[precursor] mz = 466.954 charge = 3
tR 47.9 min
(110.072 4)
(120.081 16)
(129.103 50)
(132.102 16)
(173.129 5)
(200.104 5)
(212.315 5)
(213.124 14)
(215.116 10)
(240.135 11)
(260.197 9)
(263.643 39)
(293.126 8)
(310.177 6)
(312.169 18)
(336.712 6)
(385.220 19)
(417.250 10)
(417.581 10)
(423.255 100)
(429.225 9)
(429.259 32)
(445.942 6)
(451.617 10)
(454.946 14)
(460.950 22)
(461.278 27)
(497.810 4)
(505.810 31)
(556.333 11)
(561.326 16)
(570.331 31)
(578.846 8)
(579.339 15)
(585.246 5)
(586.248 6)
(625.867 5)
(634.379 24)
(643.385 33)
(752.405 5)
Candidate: REIVRDIKEKL
Posterior probability: 0.90
Elemental formula: C61H111N19O18
Share of listed intensity explained: 30%
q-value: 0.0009
Peak labels: y1+ at 132.102, y2+ at 260.197, b6++ at 385.220, precursor-H2O+++ at 460.950, precursor-NH3+++ at 461.278, b8++ at 505.810, b9-H2O++ at 561.326, b9++ at 570.331, b10-NH3++ at 625.867, b10++ at 634.379, b6-NH3+ at 752.405

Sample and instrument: Sample origin: Homo sapiens. Sample conditions: strain: HAP1; material: cultured cells; extract: HLA class I immunopeptides (W6/32 immunoprecipitation). No protease was used to prepare these peptides. Mass spectrometer: Q Exactive HF. Fragmentation method: HCD.